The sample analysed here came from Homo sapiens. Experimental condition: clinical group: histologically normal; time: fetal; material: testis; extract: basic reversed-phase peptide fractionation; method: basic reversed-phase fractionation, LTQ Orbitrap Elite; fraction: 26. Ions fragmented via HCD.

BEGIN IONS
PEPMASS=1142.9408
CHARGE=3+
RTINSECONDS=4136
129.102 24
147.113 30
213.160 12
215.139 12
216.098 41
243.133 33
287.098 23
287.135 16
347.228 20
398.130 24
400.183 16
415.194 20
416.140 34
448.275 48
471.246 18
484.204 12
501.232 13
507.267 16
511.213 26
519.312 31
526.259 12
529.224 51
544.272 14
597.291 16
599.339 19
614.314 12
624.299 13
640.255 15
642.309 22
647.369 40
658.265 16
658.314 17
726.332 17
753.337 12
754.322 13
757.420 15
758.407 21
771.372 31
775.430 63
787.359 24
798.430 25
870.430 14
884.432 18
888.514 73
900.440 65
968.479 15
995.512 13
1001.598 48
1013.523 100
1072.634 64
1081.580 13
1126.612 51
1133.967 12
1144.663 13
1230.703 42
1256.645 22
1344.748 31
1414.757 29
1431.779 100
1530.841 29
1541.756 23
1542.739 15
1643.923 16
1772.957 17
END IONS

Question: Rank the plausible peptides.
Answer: {"SQAQKDELILEGNDIELVSNSAALIQQATTVK": "99%"}

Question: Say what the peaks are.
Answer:
m/z 129.102: y1-H2O+
m/z 147.113: y1+
m/z 213.160: int. LV
m/z 215.139: int. EL-CO
m/z 216.098: b2+
m/z 243.133: int. EL
m/z 287.098: int. GND
m/z 287.135: b3+
m/z 347.228: y3+
m/z 400.183: int. GNDI
m/z 415.194: b4+
m/z 416.140: int. EGND
m/z 448.275: y4+
m/z 471.246: int. DELI
m/z 501.232: int. QKDE
m/z 507.267: b9++
m/z 519.312: y5+
m/z 526.259: b5-NH3+
m/z 647.369: y6+
m/z 658.314: b6+
m/z 757.420: y7-H2O+
m/z 758.407: y7-NH3+
m/z 771.372: b14++
m/z 775.430: y7+
m/z 787.359: b7+
m/z 888.514: y8+
m/z 900.440: b8+
m/z 995.512: b9-H2O+
m/z 1001.598: y9+
m/z 1013.523: b9+
m/z 1072.634: y10+
m/z 1126.612: b10+
m/z 1230.703: y12+
m/z 1344.748: y13+
m/z 1414.757: y14-NH3+
m/z 1431.779: y14+
m/z 1530.841: y15+
m/z 1541.756: b14+
m/z 1643.923: y16+
m/z 1772.957: y17+

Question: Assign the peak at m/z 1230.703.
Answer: m/z 1230.703 is due to y12+, that is, the last 12 residues (SAALIQQATTVK), charge 1+.

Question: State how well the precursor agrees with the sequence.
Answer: Calc. m/z 1142.9369, error +3.4 ppm.